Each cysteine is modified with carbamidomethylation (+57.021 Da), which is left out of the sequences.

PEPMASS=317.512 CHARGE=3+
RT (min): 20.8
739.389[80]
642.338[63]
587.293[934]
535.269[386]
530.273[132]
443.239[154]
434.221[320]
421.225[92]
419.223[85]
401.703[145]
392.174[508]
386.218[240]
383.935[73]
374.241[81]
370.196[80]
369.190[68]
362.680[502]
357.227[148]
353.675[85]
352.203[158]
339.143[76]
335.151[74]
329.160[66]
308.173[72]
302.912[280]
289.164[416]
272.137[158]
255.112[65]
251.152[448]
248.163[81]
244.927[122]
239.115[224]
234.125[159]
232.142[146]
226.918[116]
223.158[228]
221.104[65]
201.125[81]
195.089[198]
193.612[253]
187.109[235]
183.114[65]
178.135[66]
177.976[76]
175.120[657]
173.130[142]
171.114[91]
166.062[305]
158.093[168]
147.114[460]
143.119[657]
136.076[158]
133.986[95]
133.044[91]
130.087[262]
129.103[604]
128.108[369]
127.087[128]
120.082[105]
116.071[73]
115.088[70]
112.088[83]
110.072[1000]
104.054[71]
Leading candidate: LLHGSGPNR [very strong]
Calculated monoisotopic mass: 949.5094 Da
Matched intensity: 37%
Bond coverage: 8 of 8
From protein: phytanoyl-CoA dioxygenase (692832, Q2F666)
Position in protein: 227-235
Taxon: Bombyx mori
Observed mass: 949.514 Da
Residues the ladder does not order: none
Peaks accounted for:
110.07,immonium H
112.09,immonium R-NH3
158.09,y1-NH3
175.12,y1
193.61,y3++
272.14,y2-NH3
289.16,y2
308.17,int. LHG
339.14,int. HGSG
353.68,y7-H2O++
362.68,y7++
369.19,y3-NH3
386.22,y3
419.22,y8++
443.24,y4
530.27,y5
587.29,y6

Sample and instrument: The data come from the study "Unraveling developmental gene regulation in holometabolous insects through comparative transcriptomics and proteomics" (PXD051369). The sample was prepared from Bombyx mori. Sample details: material: whole animal; time: egg, freshly laid (white); stage: egg. The proteins were cleaved with trypsin. Data were collected with HCD fragmentation on Orbitrap Exploris 480.